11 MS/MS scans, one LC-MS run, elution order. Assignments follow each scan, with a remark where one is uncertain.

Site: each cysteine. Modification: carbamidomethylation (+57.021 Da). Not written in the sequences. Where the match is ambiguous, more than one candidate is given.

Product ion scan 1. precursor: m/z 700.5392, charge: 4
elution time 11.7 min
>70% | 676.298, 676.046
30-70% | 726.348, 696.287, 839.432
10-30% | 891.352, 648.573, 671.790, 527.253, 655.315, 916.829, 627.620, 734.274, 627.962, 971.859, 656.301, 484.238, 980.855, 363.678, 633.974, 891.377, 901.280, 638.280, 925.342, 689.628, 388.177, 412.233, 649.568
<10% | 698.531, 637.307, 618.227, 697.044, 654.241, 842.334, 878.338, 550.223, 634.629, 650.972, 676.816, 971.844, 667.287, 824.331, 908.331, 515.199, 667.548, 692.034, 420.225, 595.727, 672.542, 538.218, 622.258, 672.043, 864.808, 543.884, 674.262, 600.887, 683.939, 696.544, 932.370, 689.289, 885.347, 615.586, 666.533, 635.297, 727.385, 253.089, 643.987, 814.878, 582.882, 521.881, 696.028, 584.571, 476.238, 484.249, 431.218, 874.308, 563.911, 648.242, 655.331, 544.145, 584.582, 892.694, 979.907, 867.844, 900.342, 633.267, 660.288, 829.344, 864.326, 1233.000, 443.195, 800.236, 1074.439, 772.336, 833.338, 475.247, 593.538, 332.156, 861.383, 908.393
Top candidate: KSDGACDS(ph)PSSDKENSSQIAQDHQK [0.80]; else KSDGACDSPSSDKENS(ph)SQIAQDHQK [0.05]
Observed mass: 2798.128 Da
Explained peaks (best match):
- 412.233: y3 +HQK
- 527.253: y4 +D
- 655.315: y5 +Q
- 726.348: y6 +A
- 363.678: y6++
- 839.432: y7 +I
- 420.225: y7++
- 484.249: y8++ +Q
- 689.289: y18+++
- 388.177: b4
- 734.274: b7 +ACD
- 901.280: b8 +S(ph)
- 916.829: b17++
- 980.855: b18++ +Q
- 654.241: b18+++
- 842.334: b23+++
- 637.307: y5-H2O
- 638.280: y5-NH3
- 475.247: y8-H2O++
- 900.342: b9-H3PO4
- 824.331: b16-H3PO4++
- 864.808: b16-NH3++
- 867.844: b17-H3PO4++
- 908.331: b17-NH3++
- 971.859: b18-H2O++
- 676.046: prec-H3PO4++++
- 696.028: prec-H2O++++
- 696.287: prec-NH3++++
- 676.298: prec-H3PO4++++ M+1
- 689.628: y18+++ M+1
- 696.544: prec-NH3++++ M+1

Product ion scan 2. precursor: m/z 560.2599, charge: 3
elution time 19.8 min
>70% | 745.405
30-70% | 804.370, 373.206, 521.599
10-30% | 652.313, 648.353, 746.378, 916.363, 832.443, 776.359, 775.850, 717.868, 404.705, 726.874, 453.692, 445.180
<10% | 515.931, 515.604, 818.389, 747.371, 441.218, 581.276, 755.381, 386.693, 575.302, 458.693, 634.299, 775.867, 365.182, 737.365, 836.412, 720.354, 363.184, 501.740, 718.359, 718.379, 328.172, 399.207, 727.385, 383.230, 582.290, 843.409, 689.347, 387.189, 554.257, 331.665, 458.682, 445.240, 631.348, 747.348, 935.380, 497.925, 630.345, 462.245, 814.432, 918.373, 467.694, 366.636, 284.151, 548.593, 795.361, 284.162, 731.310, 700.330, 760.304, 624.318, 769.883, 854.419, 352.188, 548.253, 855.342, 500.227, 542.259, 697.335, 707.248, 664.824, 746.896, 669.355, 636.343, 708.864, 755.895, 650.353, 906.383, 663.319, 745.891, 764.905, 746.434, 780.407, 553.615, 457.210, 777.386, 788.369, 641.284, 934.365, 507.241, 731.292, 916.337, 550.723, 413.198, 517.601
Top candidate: AGGGRPSS(ph)PSPSVVSEK [0.75]; else AGGGRPS(ph)SPSPSVVSEK [0.25]
Observed mass: 1677.758 Da
Explained peaks (best match):
- 363.184: y3 +SEK
- 648.353: y6 +SVV
- 745.405: y7 +P
- 373.206: y7++
- 832.443: y8 +S
- 747.348: y14++
- 775.867: y15++ +G
- 804.370: y16++ +G
- 399.207: b5
- 934.365: b10
- 467.694: b10++
- 630.345: y6-H2O
- 814.432: y8-H2O
- 726.874: y15-H3PO4++
- 755.381: y16-H3PO4++
- 795.361: y16-H2O++
- 652.313: b8-H3PO4
- 916.363: b10-H2O
- 458.682: b10-H2O++
- 550.723: b12-H2O++
- 906.383: a10
- 554.257: prec-H2O+++
- 328.172: int. GGGR

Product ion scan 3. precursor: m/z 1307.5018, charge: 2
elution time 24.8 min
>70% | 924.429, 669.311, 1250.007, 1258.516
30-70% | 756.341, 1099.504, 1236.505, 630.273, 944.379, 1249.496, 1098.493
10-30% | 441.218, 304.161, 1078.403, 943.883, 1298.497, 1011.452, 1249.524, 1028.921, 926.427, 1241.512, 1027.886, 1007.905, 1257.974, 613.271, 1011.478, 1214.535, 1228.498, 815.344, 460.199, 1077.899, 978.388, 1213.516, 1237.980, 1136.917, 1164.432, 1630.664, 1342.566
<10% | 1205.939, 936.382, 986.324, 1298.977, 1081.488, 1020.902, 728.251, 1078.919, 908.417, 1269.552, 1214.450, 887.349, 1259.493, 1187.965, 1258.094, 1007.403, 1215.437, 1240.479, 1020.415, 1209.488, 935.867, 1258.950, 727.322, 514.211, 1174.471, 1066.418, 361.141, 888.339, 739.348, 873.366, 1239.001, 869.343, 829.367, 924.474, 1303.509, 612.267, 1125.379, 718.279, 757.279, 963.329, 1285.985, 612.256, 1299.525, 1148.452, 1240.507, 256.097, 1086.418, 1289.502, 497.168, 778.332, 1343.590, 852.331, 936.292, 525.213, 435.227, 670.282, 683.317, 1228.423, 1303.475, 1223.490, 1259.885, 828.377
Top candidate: VSTGDTS(ph)PCGTEEDSSPASPMHER [0.95]
Mods: phosphorylation on S7
Monoisotopic mass: 2612.9996 Da
Observed mass: 2612.989 Da
Residues the ladder does not order: T3-D5, T6-S7, P8-C9, G10-E12, P17-A18, P20-M21, E23-R24
Explained peaks:
- 304.161: y2 +ER
- 441.218: y3 +H
- 669.311: y5 +PM
- 756.341: y6 +S
- 924.429: y8 +PA
- 1011.478: y9 +S
- 1098.493: y10 +S
- 1213.516: y11 +D
- 1342.566: y12 +E
- 815.344: y15++ +GTE
- 943.883: y17++ +PC
- 1077.899: y19++ +TS(ph)
- 1214.450: y22++ +TGD
- 1257.974: y23++ +S
- 460.199: b5
- 728.251: b7 +TS(ph)
- 1081.488: y10-NH3
- 778.332: y14-NH3++
- 978.388: y18-H3PO4++
- 1028.921: y19-H3PO4++
- 1086.418: y20-H3PO4++
- 1205.939: y22-NH3++
- 630.273: b7-H3PO4
- 727.322: b8-H3PO4
- 887.349: b9-H3PO4
- 944.379: b10-H3PO4
- 1125.379: b11-H2O
- 1174.471: b12-H3PO4
- 1303.509: b13-H3PO4
- 1258.516: prec-H3PO4++
- 1298.497: prec-H2O++
- 1298.977: prec-NH3++
- 1078.403: y19++ M+1

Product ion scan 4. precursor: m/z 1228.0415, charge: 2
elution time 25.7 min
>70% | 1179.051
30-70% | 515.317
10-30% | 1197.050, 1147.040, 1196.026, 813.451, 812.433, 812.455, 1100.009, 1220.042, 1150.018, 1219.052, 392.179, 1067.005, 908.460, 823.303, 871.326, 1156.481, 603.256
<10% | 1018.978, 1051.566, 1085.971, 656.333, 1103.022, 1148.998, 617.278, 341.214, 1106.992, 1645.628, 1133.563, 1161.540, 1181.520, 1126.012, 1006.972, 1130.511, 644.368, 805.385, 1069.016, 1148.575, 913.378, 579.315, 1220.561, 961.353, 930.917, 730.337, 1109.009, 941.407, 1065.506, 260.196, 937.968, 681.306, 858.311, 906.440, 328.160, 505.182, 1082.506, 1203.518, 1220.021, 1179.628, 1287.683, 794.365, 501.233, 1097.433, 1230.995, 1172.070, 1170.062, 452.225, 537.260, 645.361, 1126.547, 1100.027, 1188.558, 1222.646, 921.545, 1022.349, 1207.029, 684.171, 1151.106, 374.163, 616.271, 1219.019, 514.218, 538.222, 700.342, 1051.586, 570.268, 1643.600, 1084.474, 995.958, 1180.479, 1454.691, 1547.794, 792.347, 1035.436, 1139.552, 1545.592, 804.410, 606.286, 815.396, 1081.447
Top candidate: T(ph)GSQEGTSM(ox)EGSRPAAPAEPGTLK [0.35]; else TGS(ph)QEGTSM(ox)EGSRPAAPAEPGTLK [0.20]; else TGSQEGTSM(ox)EGS(ph)RPAAPAEPGTLK [0.20]; else TGSQEGTS(ph)M(ox)EGSRPAAPAEPGTLK [0.10]
Observed mass: 2454.068 Da
Explained peaks (best match):
- 260.196: y2 +LK
- 515.317: y5 +PGT
- 644.368: y6 +E
- 812.455: y8 +PA
- 1051.586: y11 +PAA
- 908.460: y18++
- 1065.506: y21++ +QEG
- 1109.009: y22++ +S
- 1100.027: y22-H2O++
- 1179.051: prec-H3PO4++
- 1219.052: prec-H2O++

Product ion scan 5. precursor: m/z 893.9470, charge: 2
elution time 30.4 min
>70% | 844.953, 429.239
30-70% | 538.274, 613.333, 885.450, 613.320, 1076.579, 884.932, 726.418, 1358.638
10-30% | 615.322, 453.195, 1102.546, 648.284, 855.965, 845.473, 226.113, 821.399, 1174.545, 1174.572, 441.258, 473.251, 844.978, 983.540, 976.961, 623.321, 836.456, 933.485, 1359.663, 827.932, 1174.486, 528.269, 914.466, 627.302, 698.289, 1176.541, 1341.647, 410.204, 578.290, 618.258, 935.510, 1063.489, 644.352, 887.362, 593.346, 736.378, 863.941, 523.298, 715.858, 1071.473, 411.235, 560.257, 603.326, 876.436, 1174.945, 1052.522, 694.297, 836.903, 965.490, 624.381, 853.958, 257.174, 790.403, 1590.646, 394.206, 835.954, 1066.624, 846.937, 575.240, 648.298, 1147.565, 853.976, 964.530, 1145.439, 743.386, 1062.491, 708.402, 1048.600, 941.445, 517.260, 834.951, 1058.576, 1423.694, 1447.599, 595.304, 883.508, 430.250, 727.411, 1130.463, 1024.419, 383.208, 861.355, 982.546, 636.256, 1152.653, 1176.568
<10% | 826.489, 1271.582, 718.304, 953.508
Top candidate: RGAPSS(ph)PATGVLPSPQGK [0.60]; else RGAPS(ph)SPATGVLPSPQGK [0.25]
Observed mass: 1785.879 Da
Explained peaks (best match):
- 429.239: y4
- 613.333: y6 +PS
- 726.418: y7 +L
- 983.540: y10 +TGV
- 636.256: b6
- 453.195: b9++ +PAT
- 1174.572: b12 +GVL
- 1358.638: b14 +PS
- 411.235: y4-H2O
- 708.402: y7-H2O
- 538.274: b6-H3PO4
- 887.362: b9-H2O
- 1076.579: b12-H3PO4
- 627.302: b13-H2O++
- 743.386: b16-H3PO4++
- 257.174: a3
- 844.953: prec-H3PO4++
- 884.932: prec-H2O++
- 885.450: prec-NH3++
- 410.204: int. PSPQ

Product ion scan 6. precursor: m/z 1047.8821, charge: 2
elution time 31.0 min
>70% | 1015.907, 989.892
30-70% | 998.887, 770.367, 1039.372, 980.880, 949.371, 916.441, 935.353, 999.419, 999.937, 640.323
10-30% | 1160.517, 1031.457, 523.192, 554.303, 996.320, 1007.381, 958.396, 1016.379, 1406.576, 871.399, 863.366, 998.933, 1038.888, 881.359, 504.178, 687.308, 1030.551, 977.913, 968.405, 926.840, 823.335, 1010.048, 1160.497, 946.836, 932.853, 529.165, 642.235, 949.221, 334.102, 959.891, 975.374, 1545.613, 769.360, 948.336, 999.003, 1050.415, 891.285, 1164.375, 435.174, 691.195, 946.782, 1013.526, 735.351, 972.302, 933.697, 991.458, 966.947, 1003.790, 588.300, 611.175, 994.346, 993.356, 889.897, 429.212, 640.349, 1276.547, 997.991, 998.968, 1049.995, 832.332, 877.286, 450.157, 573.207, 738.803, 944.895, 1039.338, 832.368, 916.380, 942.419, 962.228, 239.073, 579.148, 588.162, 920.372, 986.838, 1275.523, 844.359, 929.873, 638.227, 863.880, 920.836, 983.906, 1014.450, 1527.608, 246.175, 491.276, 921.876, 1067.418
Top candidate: M(ox)ADTS(ph)SMDEDFESDYKK [0.40]; else M(ox)ADT(ph)SSMDEDFESDYKK [0.35]; else M(ox)ADTSS(ph)MDEDFESDYKK [0.20]
Observed mass: 2093.750 Da
Explained peaks (best match):
- 640.323: y5
- 769.360: y6 +E
- 916.441: y7 +F
- 1031.457: y8 +D
- 1160.517: y9 +E
- 1275.523: y10 +D
- 1406.576: y11 +M
- 334.102: b3 +M(ox)AD
- 1014.450: y8-NH3
- 738.803: y12-NH3++
- 832.332: y14-H3PO4++
- 504.178: b5-H3PO4
- 998.887: prec-H3PO4++
- 1038.888: prec-H2O++
- 1039.372: prec-NH3++

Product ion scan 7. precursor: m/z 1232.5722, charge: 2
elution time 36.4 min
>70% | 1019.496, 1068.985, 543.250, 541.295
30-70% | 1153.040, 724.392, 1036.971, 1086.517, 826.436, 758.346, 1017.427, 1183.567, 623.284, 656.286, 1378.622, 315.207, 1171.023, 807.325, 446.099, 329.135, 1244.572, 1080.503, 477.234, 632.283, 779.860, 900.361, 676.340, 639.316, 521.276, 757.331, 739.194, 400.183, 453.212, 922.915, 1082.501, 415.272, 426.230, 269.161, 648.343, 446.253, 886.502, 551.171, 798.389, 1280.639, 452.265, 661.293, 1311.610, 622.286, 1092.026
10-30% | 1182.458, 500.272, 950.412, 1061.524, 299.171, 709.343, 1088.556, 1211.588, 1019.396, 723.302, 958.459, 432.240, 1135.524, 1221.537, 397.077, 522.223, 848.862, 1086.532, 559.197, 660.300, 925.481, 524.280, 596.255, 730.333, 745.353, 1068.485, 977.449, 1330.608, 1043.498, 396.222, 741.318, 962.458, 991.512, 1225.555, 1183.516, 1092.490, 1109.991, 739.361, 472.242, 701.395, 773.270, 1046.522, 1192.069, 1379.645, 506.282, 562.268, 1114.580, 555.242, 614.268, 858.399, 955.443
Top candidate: LSQPGQLM(ox)SQPSTASNS(ph)LPEPAK [0.40]; else LSQPGQLM(ox)SQPSTAS(ph)NSLPEPAK [0.25]; else LSQPGQLM(ox)SQPS(ph)TASNSLPEPAK [0.15]
Observed mass: 2463.130 Da
Explained peaks (best match):
- 315.207: y3 +PAK
- 541.295: y5 +PE
- 1378.622: y13
- 1068.485: y20++
- 426.230: b4
- 724.392: b7 +GQL
- 958.459: b9 +M(ox)S
- 1086.532: b10 +Q
- 1183.567: b11 +P
- 524.280: y5-NH3
- 632.283: y12-H2O++
- 1280.639: y13-H3PO4
- 1019.496: y20-H3PO4++

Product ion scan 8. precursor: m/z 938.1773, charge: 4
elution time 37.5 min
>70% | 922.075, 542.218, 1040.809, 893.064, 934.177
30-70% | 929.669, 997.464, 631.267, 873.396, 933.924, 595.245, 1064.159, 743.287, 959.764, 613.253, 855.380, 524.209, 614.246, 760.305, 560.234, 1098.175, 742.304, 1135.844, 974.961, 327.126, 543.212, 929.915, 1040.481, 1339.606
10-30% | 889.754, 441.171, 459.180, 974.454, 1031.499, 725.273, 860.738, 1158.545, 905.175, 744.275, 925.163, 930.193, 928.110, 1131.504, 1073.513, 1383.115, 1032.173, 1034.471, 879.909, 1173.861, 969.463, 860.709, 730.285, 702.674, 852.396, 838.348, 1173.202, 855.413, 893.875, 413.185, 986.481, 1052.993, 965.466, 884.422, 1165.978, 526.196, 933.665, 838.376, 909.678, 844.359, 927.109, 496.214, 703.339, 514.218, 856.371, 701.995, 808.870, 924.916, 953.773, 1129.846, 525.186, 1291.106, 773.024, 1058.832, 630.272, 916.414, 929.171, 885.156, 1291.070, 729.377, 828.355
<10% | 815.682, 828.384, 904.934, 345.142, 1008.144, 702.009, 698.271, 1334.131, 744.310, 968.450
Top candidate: ESQNTAEIISPPS(ph)PDRPPHSQTSGSCYYHVISK [0.85]; else ESQNTAEIIS(ph)PPSPDRPPHSQTSGSCYYHVISK [0.05]
Mods: phosphorylation on S13
Monoisotopic mass: 3748.6829 Da
Observed mass: 3748.680 Da
Residues the ladder does not order: E1-Q3, P14-D15, P17-H19, S20-K33
Explained peaks (best match):
- 808.870: y14++
- 974.454: y17++ +PPH
- 702.009: y18+++ +R
- 1158.545: y20++ +PD
- 828.355: y21+++ +S(ph)
- 860.709: y22+++ +P
- 893.064: y23+++ +P
- 922.075: y24+++ +S
- 959.764: y25+++ +I
- 997.464: y26+++ +I
- 1040.481: y27+++ +E
- 1064.159: y28+++ +A
- 1135.844: y30+++ +NT
- 345.142: b3 +ESQ
- 459.180: b4 +N
- 560.234: b5 +T
- 631.267: b6 +A
- 760.305: b7 +E
- 873.396: b8 +I
- 986.481: b9 +I
- 1073.513: b10 +S
- 965.466: y17-H2O++
- 327.126: b3-H2O
- 441.171: b4-H2O
- 542.218: b5-H2O
- 543.212: b5-NH3
- 613.253: b6-H2O
- 614.246: b6-NH3
- 742.304: b7-H2O
- 743.287: b7-NH3
- 855.380: b8-H2O
- 856.371: b8-NH3
- 968.450: b9-H2O
- 969.463: b9-NH3
- 933.665: prec-H2O++++
- 933.924: prec-NH3++++
- 934.177: prec-NH3++++ M+1
- 974.961: y17++ M+1
- 1040.809: y27+++ M+1

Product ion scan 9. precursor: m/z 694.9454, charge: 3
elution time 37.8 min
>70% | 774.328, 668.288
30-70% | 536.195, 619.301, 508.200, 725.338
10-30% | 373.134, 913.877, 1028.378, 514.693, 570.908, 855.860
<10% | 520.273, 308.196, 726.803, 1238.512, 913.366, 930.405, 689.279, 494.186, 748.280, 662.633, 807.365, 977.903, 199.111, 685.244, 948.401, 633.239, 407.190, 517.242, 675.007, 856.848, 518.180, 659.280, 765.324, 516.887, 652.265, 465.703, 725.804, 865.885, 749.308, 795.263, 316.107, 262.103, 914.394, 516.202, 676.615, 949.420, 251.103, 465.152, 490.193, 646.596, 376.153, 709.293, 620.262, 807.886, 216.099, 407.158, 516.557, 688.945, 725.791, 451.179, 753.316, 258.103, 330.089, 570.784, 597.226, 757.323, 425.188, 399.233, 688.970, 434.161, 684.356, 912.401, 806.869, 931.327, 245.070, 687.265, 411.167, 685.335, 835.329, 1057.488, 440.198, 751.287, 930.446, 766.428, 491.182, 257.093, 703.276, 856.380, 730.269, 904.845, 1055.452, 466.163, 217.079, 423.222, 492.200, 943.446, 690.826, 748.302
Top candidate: GAEDYPDPPIPHSYS(ph)SDR [0.40]; else GAEDYPDPPIPHS(ph)YSSDR [0.35]; else GAEDYPDPPIPHSYSS(ph)DR [0.25]
Observed mass: 2081.814 Da
Explained peaks (best match):
- 931.327: y7
- 466.163: y7++
- 1028.378: y8 +P
- 514.693: y8++
- 1238.512: y10 +PI
- 668.288: y11++ +P
- 725.804: y12++ +D
- 774.328: y13++ +P
- 855.860: y14++ +Y
- 913.366: y15++ +D
- 977.903: y16++ +E
- 652.265: y16+++
- 258.103: b3 +GAE
- 373.134: b4 +D
- 536.195: b5 +Y
- 633.239: b6 +P
- 748.280: b7 +D
- 1055.452: b10 +PPI
- 930.405: y8-H3PO4
- 465.703: y8-H3PO4++
- 570.784: y10-H3PO4++
- 619.301: y11-H3PO4++
- 659.280: y11-H2O++
- 725.338: y13-H3PO4++
- 765.324: y13-H2O++
- 806.869: y14-H3PO4++
- 904.845: y15-NH3++
- 518.180: b5-H2O
- 730.269: b7-H2O
- 508.200: a5
- 688.945: prec-H2O+++
- 689.279: prec-NH3+++
- 251.103: int. SY
- 308.196: int. PPI
- 407.190: int. PDPP
- 423.222: int. DPPI
- 520.273: int. PDPPI
- 807.365: y14-H3PO4++ M+1

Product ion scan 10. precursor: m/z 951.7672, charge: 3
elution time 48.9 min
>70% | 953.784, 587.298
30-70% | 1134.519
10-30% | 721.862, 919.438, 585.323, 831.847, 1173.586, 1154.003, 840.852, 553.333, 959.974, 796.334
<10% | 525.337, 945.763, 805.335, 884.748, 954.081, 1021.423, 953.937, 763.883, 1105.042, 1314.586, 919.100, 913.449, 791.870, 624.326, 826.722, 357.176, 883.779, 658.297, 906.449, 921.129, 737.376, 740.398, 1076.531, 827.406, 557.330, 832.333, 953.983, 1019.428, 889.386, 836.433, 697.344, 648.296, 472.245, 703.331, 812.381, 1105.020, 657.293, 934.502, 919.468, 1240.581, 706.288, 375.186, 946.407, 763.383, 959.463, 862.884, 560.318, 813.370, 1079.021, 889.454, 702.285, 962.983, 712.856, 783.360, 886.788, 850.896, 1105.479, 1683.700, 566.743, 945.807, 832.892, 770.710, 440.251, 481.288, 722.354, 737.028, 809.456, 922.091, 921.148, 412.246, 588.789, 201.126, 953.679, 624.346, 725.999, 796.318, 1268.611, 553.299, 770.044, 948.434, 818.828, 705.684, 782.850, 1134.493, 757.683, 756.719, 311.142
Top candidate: S(ph)PLLSASHSGNVT(ph)PTAPPYLQESSPR [0.80]; else SPLLS(ph)ASHSGNVT(ph)PTAPPYLQESSPR [0.05]
Observed mass: 2852.280 Da
Explained peaks (best match):
- 703.331: y6
- 1076.531: y9 +PYL
- 1173.586: y10 +P
- 587.298: y10++
- 721.862: y13++ +PTA
- 812.381: y14++ +T(ph)
- 706.288: b13++
- 805.335: b15++ +PT
- 840.852: b16++ +A
- 889.386: b17++ +P
- 1019.428: b19++ +PY
- 712.856: y13-H2O++
- 763.383: y14-H3PO4++
- 919.468: b10-H3PO4
- 657.293: b13-H3PO4++
- 796.334: b15-H2O++
- 791.870: b16-H3PO4++
- 831.847: b16-H2O++
- 832.333: b16-NH3++
- 919.100: prec-H3PO4+++
- 945.763: prec-H2O+++
- 763.883: y14-H3PO4++ M+1
- 919.438: prec-H3PO4+++ M+1

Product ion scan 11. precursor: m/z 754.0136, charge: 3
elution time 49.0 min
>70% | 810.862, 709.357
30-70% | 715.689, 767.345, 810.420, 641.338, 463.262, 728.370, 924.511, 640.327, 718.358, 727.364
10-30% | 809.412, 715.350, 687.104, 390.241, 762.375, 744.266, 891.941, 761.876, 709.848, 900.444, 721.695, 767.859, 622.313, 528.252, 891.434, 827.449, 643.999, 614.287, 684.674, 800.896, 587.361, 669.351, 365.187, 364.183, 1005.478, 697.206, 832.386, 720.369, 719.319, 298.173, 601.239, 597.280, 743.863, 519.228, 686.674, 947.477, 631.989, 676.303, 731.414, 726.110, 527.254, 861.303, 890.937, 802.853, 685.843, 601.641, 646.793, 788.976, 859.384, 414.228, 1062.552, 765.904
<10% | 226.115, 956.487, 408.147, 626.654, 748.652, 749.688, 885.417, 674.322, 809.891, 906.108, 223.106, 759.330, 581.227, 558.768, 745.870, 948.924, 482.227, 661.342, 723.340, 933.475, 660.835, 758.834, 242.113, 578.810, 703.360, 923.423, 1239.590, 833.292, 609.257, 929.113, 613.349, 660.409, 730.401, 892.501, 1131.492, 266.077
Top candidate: SYLYLSPSGNSS(ph)PPGSPTLQK [0.75]; else SYLYLSPSGNS(ph)SPPGSPTLQK [0.15]
Observed mass: 2259.019 Da
Explained peaks (best match):
- 730.401: y7
- 827.449: y8 +P
- 414.228: y8++
- 924.511: y9 +P
- 646.793: y12++ +NSS(ph)
- 767.345: y15++ +PSG
- 810.862: y16++ +S
- 948.924: y18++ +YL
- 1005.478: y19++ +L
- 364.183: b3 +SYL
- 527.254: b4 +Y
- 640.327: b5 +L
- 727.364: b6 +S
- 810.420: y8-NH3
- 718.358: y15-H3PO4++
- 758.834: y15-NH3++
- 761.876: y16-H3PO4++
- 956.487: y19-H3PO4++
- 622.313: b5-H2O
- 709.357: b6-H2O
- 223.106: a2
- 242.113: int. PSG
- 298.173: int. LSP
- 759.330: y15-NH3++ M+1
- 762.375: y16-H3PO4++ M+1

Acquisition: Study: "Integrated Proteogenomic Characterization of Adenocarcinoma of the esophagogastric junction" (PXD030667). The sample was sourced from Homo sapiens. The sample was digested using trypsin. Instrument = autoflex.